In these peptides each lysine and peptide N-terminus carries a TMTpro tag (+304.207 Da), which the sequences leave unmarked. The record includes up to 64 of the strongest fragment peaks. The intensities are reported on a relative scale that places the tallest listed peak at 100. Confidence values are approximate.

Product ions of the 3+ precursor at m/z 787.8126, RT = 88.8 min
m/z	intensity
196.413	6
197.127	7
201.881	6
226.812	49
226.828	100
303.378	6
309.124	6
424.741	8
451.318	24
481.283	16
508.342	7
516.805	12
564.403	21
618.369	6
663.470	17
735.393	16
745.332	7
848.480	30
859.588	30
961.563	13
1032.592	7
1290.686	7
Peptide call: AQSSGILAEEIVPVVLK, 99%
Chemical formula: C95[13C]14H187N21[15N]4O31 | Theoretical neutral mass: 2360.4176 Da | Precursor error: -0.7 ppm | Share of listed intensity explained: 43% | Cleavages seen: 9 of 16 | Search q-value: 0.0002 | Neutral mass: 2360.416 Da | Order not shown by the fragments: A1-G5, I11-V12, P13-V14
Peak assignments: 859.588 -> y5; 848.480 -> b6; 451.318 -> y1; 564.403 -> y2; 663.470 -> y3; 735.393 -> b5; 961.563 -> b7; 197.127 -> int(VP); 1032.592 -> b8; 1290.686 -> b10

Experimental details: Cleaved with trypsin. Tandem mass spectra were obtained on Orbitrap Fusion Lumos.